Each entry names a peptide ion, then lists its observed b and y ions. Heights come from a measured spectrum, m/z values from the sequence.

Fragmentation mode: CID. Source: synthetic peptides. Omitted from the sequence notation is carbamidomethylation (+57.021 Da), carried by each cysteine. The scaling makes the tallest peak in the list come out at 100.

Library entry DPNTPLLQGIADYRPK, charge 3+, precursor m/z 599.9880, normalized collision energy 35
213.087 3 b2
244.166 2 y2
282.169 7 y4++
327.130 2 b3
339.682 2 y5++
375.201 4 y6++
400.267 2 y3
428.178 11 b4
460.253 5 y8++
525.230 4 b5
563.330 8 y4
580.825 7 y10++
637.367 3 y11++
638.314 2 b6
678.357 6 y5
685.893 100 y12++
749.394 21 y6
751.398 3 b7
777.899 3 b14++
793.438 30 y14++
826.426 2 b15++
841.965 1 y15++
862.478 1 y7
879.457 1 b8
919.500 3 y8
936.479 2 b9
1047.558 1 y9
1049.563 1 b10
1120.600 1 b11
1160.642 1 y10
1235.627 1 b12
1273.726 1 y11
1370.779 1 y12
1682.922 1 y15

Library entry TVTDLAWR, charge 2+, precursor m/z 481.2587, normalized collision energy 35
175.119 1 y1
201.123 25 b2
302.171 4 b3
361.198 9 y2
381.201 4 y6++
417.198 2 b4
430.735 1 y7++
432.235 11 y3
530.282 4 b5
545.319 3 y4
601.319 5 b6
660.346 7 y5
761.394 100 y6
787.398 2 b7
860.462 1 y7

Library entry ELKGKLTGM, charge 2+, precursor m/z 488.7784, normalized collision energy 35
150.058 3 y1
207.080 4 y2
214.629 1 b4++
243.134 8 b2
275.157 1 y5++
278.676 1 b5++
308.127 6 y3
335.218 1 b6++
367.715 24 y7++
371.229 3 b3
385.742 2 b7++
414.253 25 b8++
421.212 5 y4
424.257 100 y8++
428.250 3 b4
549.307 3 y5
556.345 1 b5
606.328 31 y6
734.423 16 y7
770.477 1 b7
827.499 8 b8
847.507 1 y8

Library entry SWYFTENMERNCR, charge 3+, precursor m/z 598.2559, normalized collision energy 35
175.119 1 y1
274.119 15 b2
303.150 1 y4++
335.150 1 y2
367.672 1 y5++
433.192 1 y6++
437.182 5 b3
449.193 1 y3
490.213 2 y7++
554.735 3 y8++
584.250 3 b4
605.259 6 y9++
605.294 6 y4
678.793 26 y10++
685.298 1 b5
729.809 1 b11++
734.336 1 y5
760.324 100 y11++
809.824 1 b12++
814.341 1 b6
853.364 1 y12++
865.377 1 y6
928.384 1 b7
979.420 1 y7
1108.462 1 y8
1188.467 1 b9

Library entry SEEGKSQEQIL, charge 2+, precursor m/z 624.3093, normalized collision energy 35
217.082 9 b2
245.186 13 y2
266.124 1 b5++
346.124 7 b3
373.245 4 y3
373.669 4 b7++
403.146 3 b4
423.240 1 y7++
438.191 1 b8++
451.751 1 y8++
502.220 63 b9++
502.287 63 y4
516.272 18 y9++
531.241 59 b5
558.762 100 b10++
618.273 1 b6
630.346 1 y5
717.378 7 y6
746.332 11 b7
845.473 2 y7
875.374 15 b8
902.494 10 y8
1003.433 45 b9
1031.537 10 y9
1116.517 4 b10

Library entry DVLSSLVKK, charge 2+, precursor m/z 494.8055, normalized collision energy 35
147.113 3 y1
215.103 37 b2
244.184 1 y4++
275.208 6 y2
287.700 1 y5++
328.187 10 b3
331.216 1 y6++
374.276 5 y3
387.758 78 y7++
415.219 5 b4
421.753 1 b8++
437.292 35 y8++
487.360 10 y4
502.251 1 b5
574.392 20 y5
615.335 5 b6
661.424 85 y6
714.403 8 b7
774.508 100 y7
842.498 1 b8
873.577 1 y8

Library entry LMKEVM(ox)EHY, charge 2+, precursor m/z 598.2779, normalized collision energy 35
182.081 5 y1
245.132 5 b2
298.113 1 y4++
301.173 2 b5++
319.140 9 y2
373.227 3 b3
412.168 1 y6++
439.212 2 b7++
448.183 3 y3
476.216 100 y7++
502.269 15 b4
507.741 71 b8++
541.736 45 y8++
601.338 1 b5
694.286 19 y5
748.373 4 b6
823.329 38 y6
877.416 6 b7
951.424 28 y7
1014.475 7 b8
1082.464 2 y8

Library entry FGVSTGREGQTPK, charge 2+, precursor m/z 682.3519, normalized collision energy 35
205.097 4 b2
244.166 45 y2
304.166 6 b3
330.172 2 y6++
345.213 12 y3
353.188 1 b7++
391.198 2 b4
408.222 1 y7++
436.733 3 y8++
446.220 1 b9++
473.272 3 y4
487.257 6 y9++
510.249 1 b10++
530.293 20 y5
530.773 50 y10++
549.267 1 b6
560.773 2 b11++
580.307 20 y11++
608.818 20 y12++
609.299 20 b12++
659.336 10 y6
705.368 11 b7
815.437 3 y7
834.410 22 b8
872.458 23 y8
891.432 9 b9
973.506 16 y9
1019.490 35 b10
1060.538 26 y10
1120.538 100 b11
1159.607 3 y11
1216.628 1 y12
1217.591 3 b12

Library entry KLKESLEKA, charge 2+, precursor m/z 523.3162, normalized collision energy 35
218.150 11 y2
242.186 6 b2
347.193 2 y3
350.224 1 b6++
370.281 5 b3
402.727 2 y7++
414.745 2 b7++
459.269 8 y8++
460.277 2 y4
478.792 100 b8++
499.324 4 b4
547.309 8 y5
586.356 2 b5
676.351 10 y6
699.440 8 b6
804.446 25 y7
828.483 49 b7
917.530 23 y8
956.578 1 b8

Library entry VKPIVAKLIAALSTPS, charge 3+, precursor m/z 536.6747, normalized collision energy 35
203.103 34 y2
228.171 3 b2
269.192 1 b5++
304.150 3 y3
325.223 1 b3
368.758 1 b7++
391.182 8 y4
425.300 1 b8++
438.307 1 b4
481.842 7 b9++
504.266 4 y5
517.360 8 b10++
536.324 1 y11++
537.376 1 b5
552.879 12 b11++
575.304 1 y6
608.413 1 b6
609.421 35 b12++
642.400 1 y13++
646.341 3 y7
652.937 9 b13++
690.927 3 y14++
703.461 100 b14++
736.508 1 b7
754.974 1 y15++
759.425 1 y8
849.592 1 b8
872.509 1 y9
962.676 1 b9
1000.604 1 y10
1033.713 1 b10
1071.641 1 y11
1104.750 1 b11
1217.834 1 b12

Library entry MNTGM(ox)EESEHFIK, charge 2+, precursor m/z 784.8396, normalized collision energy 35
246.091 6 b2
260.197 7 y2
347.138 5 b3
404.160 2 b4
407.265 17 y3
445.224 14 y7++
509.746 3 y8++
544.324 25 y4
551.195 7 b5
583.263 5 y9++
611.774 11 y10++
662.298 100 y11++
673.367 8 y5
680.238 9 b6
711.787 17 b12++
719.319 32 y12++
760.399 45 y6
809.280 5 b7
889.441 21 y7
896.312 1 b8
1018.484 29 y8
1025.355 5 b9
1162.414 23 b10
1165.519 13 y9
1222.541 27 y10
1309.482 14 b11
1323.589 20 y11
1422.566 33 b12
1437.631 1 y12